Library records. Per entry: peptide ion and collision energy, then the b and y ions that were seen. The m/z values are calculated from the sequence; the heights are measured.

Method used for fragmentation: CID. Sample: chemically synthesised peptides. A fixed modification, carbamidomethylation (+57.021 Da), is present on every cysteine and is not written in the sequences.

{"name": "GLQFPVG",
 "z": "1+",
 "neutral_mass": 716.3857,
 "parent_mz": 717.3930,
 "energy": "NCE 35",
 "mzs": [446.240,642.361,419.229,299.171,272.160,543.293,547.287],
 "intensities": [100,65,42,37,32,15,10],
 "ion": ["b_4","b_6","y_4","b_3","y_3","b_5","y_5"]}

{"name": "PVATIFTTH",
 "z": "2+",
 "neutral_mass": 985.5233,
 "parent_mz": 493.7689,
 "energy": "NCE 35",
 "mzs": [790.409,156.077,197.128,719.372,505.241,482.297,618.325,268.166,831.461,369.213,358.172,629.366,889.478,257.124,360.190,445.243,730.413,253.124,395.708],
 "intensities": [100,31,29,27,25,22,22,17,13,12,9,8,8,5,4,2,2,1,1],
 "ion": ["y_7","y_1","b_2","y_6","y_4","b_5","y_5","b_3","b_8","b_4","y_3","b_6","y_8","y_2","y_6(2+)","y_8(2+)","b_7","y_4(2+)","y_7(2+)"]}

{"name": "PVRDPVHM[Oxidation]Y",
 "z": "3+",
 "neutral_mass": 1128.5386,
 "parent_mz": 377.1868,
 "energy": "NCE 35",
 "mzs": [234.632,662.297,401.222,182.081,474.740,516.750,329.117,331.652,468.257,177.118,467.216,466.175,664.378,283.158,353.230],
 "intensities": [100,26,19,12,11,10,7,6,6,5,5,4,4,1,1],
 "ion": ["b_4(2+)","y_5","b_7(2+)","y_1","b_8(2+)","y_8(2+)","y_2","y_5(2+)","b_4","b_3(2+)","y_7(2+)","y_3","b_6","b_5(2+)","b_3"]}